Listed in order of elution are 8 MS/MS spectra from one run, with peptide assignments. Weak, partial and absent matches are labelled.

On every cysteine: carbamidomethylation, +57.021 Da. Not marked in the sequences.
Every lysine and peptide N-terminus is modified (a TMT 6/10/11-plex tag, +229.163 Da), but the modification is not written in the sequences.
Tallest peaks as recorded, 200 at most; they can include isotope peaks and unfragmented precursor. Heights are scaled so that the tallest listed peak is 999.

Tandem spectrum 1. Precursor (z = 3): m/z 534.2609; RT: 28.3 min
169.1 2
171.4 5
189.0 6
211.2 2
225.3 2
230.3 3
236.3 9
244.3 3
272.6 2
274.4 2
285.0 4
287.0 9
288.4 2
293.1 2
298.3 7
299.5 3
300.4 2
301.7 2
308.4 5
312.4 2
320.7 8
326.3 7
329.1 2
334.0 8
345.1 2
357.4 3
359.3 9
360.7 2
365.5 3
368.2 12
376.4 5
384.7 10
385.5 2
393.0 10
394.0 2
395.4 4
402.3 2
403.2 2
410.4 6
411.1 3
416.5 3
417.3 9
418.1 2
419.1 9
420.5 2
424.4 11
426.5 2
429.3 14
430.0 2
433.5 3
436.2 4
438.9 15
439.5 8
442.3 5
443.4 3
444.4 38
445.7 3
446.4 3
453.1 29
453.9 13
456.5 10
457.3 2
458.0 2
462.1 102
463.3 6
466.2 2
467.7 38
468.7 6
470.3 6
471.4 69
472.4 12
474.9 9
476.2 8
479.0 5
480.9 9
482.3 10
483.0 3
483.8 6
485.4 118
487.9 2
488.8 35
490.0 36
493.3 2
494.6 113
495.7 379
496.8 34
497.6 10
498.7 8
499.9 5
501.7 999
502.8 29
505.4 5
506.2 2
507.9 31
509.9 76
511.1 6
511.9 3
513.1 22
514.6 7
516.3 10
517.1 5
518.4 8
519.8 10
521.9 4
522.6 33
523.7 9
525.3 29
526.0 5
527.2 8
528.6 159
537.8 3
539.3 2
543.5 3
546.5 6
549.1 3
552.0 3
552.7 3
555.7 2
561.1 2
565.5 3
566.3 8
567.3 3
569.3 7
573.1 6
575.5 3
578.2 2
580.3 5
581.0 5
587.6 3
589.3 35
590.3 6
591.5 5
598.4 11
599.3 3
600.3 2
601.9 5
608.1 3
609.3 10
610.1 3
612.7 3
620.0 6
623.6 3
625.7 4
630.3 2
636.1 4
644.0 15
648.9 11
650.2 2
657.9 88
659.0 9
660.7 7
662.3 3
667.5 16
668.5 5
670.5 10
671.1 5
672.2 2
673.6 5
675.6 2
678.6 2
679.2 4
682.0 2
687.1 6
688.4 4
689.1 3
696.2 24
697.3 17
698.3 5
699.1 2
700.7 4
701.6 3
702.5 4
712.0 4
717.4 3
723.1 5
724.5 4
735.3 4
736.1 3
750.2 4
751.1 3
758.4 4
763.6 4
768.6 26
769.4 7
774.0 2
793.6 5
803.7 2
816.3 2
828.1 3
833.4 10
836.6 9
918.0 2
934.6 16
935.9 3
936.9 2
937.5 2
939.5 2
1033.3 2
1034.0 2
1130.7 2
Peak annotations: [(696.2, "y6"), (467.7, "y8++"), (471.4, "b2"), (768.6, "b5"), (525.3, "b8++"), (589.3, "b9++"), (657.9, "b10++"), (494.6, "b11+++"), (444.4, "b6-H2O++"), (462.1, "b11-H3PO4+++"), (501.7, "p-H3PO4+++"), (528.6, "p-H2O+++"), (472.4, "b2 iso1"), (769.4, "b5 iso1")]
Putative peptide: IQPVTHSGQHS(+79.97)T
Estimated probability: 0.80
Runners-up: IQPVTHSGQHST(+79.97) [0.15]
Too few site-determining ions to place the modification firmly.
Taxon: Mus musculus
Precursor neutral mass: 1599.761 Da

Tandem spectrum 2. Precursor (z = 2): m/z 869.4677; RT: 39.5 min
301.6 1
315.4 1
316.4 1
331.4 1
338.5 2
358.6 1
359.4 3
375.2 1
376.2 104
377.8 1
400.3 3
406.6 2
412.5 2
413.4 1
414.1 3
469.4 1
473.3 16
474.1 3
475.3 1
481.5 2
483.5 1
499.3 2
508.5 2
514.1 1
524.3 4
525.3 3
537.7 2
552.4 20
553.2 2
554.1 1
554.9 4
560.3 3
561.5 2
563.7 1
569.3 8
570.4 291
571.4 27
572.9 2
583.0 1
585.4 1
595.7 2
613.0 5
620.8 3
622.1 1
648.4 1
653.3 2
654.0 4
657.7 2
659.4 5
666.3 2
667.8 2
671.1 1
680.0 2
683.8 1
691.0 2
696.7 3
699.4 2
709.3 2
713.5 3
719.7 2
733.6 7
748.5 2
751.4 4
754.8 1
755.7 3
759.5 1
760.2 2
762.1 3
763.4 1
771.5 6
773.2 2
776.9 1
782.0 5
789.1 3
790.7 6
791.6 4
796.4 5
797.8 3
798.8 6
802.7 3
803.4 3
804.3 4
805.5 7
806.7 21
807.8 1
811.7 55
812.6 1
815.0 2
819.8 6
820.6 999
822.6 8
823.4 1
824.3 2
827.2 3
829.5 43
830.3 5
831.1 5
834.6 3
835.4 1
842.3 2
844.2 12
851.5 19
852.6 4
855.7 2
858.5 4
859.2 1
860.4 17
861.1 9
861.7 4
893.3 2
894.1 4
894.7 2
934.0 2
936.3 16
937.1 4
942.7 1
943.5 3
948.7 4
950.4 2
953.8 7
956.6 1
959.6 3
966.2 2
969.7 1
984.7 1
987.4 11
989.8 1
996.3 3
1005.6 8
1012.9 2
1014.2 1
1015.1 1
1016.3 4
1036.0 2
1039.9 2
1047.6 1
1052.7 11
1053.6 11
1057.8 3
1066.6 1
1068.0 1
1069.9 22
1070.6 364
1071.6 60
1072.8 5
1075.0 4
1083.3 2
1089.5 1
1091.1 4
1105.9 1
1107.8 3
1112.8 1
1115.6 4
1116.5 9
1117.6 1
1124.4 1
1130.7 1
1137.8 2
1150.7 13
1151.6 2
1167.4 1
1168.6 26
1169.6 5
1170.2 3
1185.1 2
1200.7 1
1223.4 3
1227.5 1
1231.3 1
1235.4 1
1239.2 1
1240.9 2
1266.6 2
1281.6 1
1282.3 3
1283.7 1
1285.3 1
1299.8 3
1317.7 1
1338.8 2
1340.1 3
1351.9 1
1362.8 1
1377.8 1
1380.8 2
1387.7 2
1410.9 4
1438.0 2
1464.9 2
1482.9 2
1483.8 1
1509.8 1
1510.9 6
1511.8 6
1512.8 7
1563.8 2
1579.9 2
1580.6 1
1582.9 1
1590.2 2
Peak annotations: [(376.2, "y1"), (570.4, "y3"), (1168.6, "b8"), (1070.6, "b8-H3PO4"), (820.6, "p-H3PO4++"), (571.4, "y3 iso1"), (1071.6, "b8-H3PO4 iso1"), (1169.6, "b8 iso1")]
Putative peptide: AVNSTRET(+79.97)PPK
Estimated probability: 0.85
Calculated mass: 1736.9228 Da
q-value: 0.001
Taxon: Mus musculus
Precursor neutral mass: 1736.921 Da

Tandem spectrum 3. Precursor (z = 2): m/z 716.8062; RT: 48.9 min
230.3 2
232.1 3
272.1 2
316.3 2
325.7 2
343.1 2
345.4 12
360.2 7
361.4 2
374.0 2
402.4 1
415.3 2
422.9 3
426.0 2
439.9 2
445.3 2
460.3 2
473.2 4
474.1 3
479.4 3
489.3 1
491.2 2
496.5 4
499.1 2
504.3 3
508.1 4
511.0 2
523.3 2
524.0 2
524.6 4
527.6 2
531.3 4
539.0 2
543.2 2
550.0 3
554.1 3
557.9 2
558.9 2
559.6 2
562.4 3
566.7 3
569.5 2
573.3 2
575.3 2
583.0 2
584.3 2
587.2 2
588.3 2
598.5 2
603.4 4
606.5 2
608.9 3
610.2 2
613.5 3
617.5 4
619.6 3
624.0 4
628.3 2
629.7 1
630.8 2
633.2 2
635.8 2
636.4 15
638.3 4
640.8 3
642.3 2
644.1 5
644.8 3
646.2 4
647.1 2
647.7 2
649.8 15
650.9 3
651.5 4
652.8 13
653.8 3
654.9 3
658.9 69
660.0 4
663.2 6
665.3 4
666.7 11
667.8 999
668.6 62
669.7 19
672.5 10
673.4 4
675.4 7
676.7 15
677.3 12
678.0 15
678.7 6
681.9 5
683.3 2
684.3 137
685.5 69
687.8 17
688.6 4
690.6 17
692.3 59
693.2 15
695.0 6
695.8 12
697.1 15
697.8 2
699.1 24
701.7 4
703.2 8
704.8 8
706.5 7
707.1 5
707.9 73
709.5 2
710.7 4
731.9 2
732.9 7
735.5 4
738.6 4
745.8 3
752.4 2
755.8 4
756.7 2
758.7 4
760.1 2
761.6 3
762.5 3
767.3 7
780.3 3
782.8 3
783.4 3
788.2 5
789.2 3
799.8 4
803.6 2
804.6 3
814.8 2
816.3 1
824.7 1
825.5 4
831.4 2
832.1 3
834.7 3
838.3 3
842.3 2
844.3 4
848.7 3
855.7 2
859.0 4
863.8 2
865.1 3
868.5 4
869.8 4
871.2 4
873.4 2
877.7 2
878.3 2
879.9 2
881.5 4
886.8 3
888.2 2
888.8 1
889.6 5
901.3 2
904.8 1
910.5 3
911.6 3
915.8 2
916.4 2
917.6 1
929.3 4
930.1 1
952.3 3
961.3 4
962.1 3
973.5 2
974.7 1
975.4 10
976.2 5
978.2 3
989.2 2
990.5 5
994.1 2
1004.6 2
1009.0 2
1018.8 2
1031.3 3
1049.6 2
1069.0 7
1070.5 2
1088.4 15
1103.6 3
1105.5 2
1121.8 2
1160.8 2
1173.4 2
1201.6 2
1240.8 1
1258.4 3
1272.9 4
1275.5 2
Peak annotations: [(667.8, "p-H3PO4++"), (707.9, "p-H2O++")]
Putative peptide: DWGS(+79.97)SSGSQGR
Estimated probability: 0.50
Runners-up: DWGSSSGS(+79.97)QGR [0.15]; DWGSSS(+79.97)GSQGR [0.15]; DWGSS(+79.97)SGSQGR [0.15]
Too few site-determining ions to place the modification firmly.
Taxon: Mus musculus
Precursor neutral mass: 1431.598 Da

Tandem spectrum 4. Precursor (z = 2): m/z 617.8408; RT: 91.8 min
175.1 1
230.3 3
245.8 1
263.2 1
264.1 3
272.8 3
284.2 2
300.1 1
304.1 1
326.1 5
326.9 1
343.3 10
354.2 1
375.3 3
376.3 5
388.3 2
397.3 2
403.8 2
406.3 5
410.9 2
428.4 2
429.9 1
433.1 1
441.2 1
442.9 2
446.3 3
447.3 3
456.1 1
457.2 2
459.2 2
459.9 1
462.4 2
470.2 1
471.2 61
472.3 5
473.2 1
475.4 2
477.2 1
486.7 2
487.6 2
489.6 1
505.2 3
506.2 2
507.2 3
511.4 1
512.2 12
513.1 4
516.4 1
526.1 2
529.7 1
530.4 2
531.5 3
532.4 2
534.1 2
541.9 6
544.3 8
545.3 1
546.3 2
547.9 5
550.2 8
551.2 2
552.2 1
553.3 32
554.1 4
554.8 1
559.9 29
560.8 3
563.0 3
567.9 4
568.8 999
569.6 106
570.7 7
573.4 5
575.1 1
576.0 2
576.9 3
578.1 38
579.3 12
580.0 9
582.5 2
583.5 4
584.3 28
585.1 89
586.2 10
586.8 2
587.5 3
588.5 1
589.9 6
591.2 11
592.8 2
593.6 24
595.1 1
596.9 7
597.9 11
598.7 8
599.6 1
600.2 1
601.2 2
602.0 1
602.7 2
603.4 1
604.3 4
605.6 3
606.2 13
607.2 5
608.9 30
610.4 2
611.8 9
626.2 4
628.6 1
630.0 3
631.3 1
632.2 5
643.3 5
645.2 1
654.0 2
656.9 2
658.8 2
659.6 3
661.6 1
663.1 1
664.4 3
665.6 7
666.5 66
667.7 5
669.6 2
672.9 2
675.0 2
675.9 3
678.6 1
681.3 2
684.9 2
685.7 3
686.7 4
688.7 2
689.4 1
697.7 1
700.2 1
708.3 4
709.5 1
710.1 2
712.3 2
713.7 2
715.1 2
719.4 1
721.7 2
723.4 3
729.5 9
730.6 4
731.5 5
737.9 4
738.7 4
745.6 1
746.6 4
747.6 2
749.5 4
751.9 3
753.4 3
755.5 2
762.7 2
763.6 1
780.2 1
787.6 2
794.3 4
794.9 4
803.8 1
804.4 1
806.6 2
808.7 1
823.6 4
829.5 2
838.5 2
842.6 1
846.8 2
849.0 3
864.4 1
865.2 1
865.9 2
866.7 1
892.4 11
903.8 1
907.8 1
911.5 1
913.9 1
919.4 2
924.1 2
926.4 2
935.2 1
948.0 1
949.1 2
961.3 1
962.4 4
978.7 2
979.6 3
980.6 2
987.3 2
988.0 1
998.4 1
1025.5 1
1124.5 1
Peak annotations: [(553.3, "y5"), (666.5, "y6"), (471.2, "b3-H3PO4"), (584.3, "b4-H3PO4"), (568.8, "p-H3PO4++"), (608.9, "p-H2O++"), (472.3, "b3-H3PO4 iso1")]
Putative peptide: SAT(+79.97)LPLPAR
Estimated probability: 0.50
Runners-up: S(+79.97)ATLPLPAR [0.35]
Too few site-determining ions to place the modification firmly.
Taxon: Mus musculus
Precursor neutral mass: 1233.667 Da

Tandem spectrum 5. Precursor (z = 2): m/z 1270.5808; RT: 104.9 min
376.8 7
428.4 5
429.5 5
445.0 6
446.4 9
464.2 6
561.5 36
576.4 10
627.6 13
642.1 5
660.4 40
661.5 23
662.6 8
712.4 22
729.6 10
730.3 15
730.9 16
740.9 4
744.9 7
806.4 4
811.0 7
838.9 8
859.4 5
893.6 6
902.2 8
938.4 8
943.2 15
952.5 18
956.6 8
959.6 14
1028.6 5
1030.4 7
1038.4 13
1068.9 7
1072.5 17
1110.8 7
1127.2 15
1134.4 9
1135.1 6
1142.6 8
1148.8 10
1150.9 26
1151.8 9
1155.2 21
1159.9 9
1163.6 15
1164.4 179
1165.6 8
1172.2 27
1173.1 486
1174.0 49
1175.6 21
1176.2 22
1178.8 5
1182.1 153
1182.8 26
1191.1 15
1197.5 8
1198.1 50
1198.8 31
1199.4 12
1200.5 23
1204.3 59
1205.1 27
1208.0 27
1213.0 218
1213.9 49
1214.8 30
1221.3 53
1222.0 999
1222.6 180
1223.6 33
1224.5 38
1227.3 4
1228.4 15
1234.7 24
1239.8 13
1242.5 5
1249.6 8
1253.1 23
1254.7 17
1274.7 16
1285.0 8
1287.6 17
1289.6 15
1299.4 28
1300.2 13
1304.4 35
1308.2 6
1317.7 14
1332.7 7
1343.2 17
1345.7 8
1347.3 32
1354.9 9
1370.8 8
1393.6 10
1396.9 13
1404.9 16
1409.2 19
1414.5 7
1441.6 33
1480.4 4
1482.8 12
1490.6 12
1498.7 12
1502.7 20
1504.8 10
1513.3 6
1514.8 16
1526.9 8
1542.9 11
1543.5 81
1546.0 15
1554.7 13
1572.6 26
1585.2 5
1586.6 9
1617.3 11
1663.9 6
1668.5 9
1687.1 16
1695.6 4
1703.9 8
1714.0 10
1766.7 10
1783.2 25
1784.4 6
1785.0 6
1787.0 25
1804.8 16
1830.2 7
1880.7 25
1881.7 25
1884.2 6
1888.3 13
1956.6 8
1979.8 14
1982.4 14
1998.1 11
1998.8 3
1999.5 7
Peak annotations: [(561.5, "b3"), (1222.0, "p-H3PO4++")]
Putative peptide: TDDVS(+79.97)EKT(+79.97)SLADQEEVR
Estimated probability: 0.40
Runners-up: TDDVS(+79.97)EKTS(+79.97)LADQEEVR [0.35]; TDDVSEKT(+79.97)S(+79.97)LADQEEVR [0.10]
Too few site-determining ions to place the modification firmly.
Taxon: Mus musculus
Precursor neutral mass: 2539.147 Da

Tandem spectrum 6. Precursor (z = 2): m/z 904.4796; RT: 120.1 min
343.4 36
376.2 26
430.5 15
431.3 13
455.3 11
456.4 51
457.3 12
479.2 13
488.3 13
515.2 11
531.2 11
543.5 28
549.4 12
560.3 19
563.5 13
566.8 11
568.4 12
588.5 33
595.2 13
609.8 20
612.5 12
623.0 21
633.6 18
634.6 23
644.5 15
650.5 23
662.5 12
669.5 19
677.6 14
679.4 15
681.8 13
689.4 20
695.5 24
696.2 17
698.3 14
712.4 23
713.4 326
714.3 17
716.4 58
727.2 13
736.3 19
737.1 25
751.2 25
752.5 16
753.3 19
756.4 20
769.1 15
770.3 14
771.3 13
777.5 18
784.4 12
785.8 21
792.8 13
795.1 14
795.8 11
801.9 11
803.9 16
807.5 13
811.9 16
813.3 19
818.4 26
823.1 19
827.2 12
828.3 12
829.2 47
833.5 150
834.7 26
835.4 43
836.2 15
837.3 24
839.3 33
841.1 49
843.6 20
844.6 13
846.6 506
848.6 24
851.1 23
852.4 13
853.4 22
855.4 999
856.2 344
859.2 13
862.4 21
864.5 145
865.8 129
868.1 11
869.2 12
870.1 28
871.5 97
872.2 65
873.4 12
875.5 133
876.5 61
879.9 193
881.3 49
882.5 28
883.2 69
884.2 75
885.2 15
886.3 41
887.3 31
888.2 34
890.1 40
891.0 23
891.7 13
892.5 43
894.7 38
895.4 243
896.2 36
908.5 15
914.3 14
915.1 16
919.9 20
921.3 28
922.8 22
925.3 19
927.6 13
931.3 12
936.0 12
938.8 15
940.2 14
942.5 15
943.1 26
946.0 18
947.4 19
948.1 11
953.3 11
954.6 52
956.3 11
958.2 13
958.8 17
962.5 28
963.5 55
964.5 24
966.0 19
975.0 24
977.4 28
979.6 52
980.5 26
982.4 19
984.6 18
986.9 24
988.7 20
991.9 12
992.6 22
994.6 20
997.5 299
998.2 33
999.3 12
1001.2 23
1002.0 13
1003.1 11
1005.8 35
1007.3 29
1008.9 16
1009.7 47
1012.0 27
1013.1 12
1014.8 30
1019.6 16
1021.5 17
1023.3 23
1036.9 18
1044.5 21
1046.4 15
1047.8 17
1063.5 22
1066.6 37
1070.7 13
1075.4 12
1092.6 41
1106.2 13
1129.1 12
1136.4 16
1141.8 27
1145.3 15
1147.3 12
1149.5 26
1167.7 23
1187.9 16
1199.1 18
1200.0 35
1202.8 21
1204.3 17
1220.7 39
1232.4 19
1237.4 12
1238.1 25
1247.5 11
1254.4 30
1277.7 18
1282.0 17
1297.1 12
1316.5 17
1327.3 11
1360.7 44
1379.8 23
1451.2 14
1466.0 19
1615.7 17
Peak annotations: [(588.5, "y6"), (716.4, "y7"), (997.5, "y10"), (343.4, "b1"), (456.4, "b2"), (543.5, "b3"), (1092.6, "b8"), (1220.7, "b9"), (1066.6, "y11-H3PO4"), (1167.7, "y12-H3PO4"), (713.4, "b5-H3PO4"), (994.6, "b8-H3PO4"), (1202.8, "b9-H2O"), (1360.7, "b11-H2O"), (855.4, "p-H3PO4++"), (895.4, "p-H2O++"), (457.3, "b2 iso1"), (714.3, "b5-H3PO4 iso1")]
Putative peptide: LLSTS(+79.97)PALQGTPASR
Estimated probability: 0.90
Runners-up: LLST(+79.97)SPALQGTPASR [0.10]
Too few site-determining ions to place the modification firmly.
Calculated mass: 1806.9444 Da
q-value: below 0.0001
Taxon: Mus musculus
Precursor neutral mass: 1806.945 Da

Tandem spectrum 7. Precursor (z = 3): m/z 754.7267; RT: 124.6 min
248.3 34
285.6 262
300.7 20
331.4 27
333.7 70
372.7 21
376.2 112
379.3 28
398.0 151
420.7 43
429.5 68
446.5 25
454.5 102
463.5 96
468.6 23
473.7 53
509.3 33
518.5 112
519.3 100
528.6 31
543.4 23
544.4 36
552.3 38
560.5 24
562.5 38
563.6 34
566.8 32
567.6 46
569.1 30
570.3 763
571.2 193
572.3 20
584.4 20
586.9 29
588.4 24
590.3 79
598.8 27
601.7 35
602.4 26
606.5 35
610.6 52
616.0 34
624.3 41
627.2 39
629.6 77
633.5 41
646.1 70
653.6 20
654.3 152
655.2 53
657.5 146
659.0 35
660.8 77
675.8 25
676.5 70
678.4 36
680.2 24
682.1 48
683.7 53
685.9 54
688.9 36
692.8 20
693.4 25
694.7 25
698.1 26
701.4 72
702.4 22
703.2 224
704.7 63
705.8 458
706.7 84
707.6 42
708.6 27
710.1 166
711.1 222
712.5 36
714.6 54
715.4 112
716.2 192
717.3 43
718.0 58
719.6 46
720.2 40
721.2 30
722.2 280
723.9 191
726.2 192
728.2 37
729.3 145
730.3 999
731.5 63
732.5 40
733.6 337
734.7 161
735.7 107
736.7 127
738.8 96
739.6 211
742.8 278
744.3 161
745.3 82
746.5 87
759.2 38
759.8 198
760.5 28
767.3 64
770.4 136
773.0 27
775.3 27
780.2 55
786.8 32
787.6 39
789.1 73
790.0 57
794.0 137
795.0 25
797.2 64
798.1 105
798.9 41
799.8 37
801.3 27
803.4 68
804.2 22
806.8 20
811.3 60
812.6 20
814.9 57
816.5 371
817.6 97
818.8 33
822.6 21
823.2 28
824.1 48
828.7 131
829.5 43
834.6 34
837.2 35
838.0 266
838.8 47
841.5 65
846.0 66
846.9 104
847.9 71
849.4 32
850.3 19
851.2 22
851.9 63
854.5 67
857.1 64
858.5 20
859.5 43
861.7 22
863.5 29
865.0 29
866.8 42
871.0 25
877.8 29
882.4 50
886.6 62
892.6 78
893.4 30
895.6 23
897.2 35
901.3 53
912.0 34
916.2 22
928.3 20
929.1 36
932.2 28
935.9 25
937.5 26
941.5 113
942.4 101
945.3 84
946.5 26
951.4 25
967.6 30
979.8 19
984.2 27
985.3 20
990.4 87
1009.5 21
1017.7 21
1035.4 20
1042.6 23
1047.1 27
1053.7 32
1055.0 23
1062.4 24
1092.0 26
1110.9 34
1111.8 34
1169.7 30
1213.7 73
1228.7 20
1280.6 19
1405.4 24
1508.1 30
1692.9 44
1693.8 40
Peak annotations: [(376.2, "y1"), (570.3, "y3"), (285.6, "y3++"), (657.5, "y4"), (744.3, "y5"), (1053.7, "y8"), (723.9, "y11++"), (729.3, "b5"), (816.5, "b6"), (1042.6, "b8"), (703.2, "b11++"), (759.8, "b12++"), (1692.9, "b14"), (518.5, "y8-H2O++"), (711.1, "b12-H3PO4++"), (798.1, "b14-H3PO4++"), (838.0, "b14-H2O++"), (654.3, "b11-H3PO4++ or b10++"), (722.2, "p-H3PO4+++"), (571.2, "y3 iso1"), (745.3, "y5 iso1"), (817.6, "b6 iso1"), (1693.8, "b14 iso1")]
Putative peptide: SPSDLSPES(+79.97)PVLSSPPK
Estimated probability: 0.98
Calculated mass: 2261.1598 Da
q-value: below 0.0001
Precursor neutral mass: 2261.158 Da

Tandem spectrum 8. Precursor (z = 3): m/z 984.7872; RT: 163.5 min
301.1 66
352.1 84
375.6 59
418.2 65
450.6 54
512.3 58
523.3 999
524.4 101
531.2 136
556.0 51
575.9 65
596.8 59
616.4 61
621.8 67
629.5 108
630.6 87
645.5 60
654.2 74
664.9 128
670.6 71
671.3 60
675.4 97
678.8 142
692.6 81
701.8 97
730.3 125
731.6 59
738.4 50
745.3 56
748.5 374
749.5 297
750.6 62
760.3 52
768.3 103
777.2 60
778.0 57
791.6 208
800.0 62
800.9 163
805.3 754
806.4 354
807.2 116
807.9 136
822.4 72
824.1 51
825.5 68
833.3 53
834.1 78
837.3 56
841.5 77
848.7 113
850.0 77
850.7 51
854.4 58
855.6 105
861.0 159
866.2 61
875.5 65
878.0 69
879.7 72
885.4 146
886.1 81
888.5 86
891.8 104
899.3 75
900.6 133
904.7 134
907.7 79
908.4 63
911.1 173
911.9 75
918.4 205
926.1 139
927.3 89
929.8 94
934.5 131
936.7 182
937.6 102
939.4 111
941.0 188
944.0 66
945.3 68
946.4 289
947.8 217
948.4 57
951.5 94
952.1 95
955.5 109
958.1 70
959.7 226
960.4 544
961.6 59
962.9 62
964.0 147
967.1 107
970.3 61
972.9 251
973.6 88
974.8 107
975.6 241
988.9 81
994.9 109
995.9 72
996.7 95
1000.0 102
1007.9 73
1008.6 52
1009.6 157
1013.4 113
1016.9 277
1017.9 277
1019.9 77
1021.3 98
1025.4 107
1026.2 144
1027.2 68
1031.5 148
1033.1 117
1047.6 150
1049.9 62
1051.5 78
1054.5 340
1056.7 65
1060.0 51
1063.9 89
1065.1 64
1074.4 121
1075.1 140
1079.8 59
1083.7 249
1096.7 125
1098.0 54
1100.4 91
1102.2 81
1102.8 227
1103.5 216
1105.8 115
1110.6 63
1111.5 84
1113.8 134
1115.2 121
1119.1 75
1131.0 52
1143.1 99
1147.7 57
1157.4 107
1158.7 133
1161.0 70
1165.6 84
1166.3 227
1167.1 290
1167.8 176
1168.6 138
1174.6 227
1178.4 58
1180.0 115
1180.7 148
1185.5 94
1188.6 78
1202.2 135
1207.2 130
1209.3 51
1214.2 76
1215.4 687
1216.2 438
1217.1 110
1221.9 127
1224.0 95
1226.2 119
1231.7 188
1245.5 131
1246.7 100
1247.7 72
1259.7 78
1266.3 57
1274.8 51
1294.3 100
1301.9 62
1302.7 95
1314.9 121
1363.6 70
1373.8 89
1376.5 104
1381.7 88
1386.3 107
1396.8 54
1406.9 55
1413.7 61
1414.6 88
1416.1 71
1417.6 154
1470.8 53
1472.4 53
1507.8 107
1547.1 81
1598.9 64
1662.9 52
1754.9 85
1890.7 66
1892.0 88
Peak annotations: [(523.3, "y5"), (748.5, "y8"), (805.3, "y9"), (918.4, "y10"), (975.6, "y11"), (768.3, "y17++"), (854.4, "y19++"), (418.2, "b2"), (791.6, "b5"), (1174.6, "b8"), (1302.7, "b10"), (1417.6, "b11"), (888.5, "b15++"), (1017.9, "b18++"), (1074.4, "b19++"), (1180.0, "b22++"), (1147.7, "b9-H3PO4"), (1025.4, "b19-H3PO4++"), (1131.0, "b22-H3PO4++"), (1031.5, "a7"), (1102.8, "b21-H3PO4++ or b20++"), (1215.4, "b23++ or b24-H3PO4++"), (952.1, "p-H3PO4+++"), (524.4, "y5 iso1"), (806.4, "y9 iso1")]
Putative peptide: STLFLS(+79.97)TDAGDEDGGDSGLGPGAPPGPR
Estimated probability: 0.65
Runners-up: STLFLST(+79.97)DAGDEDGGDSGLGPGAPPGPR [0.20]
Too few site-determining ions to place the modification firmly.
Taxon: Mus musculus
Precursor neutral mass: 2951.340 Da

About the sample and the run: Material from Mus musculus was analysed. Experimental condition: material: striatum; treatment: L-DOPA; extract: phosphopeptide enrichment (Fe-NTA). The peptides result from digestion with trypsin. The fragmentation method was CID, and the measurements were made on Orbitrap Fusion. Fragment tolerance: 0.5 m/z.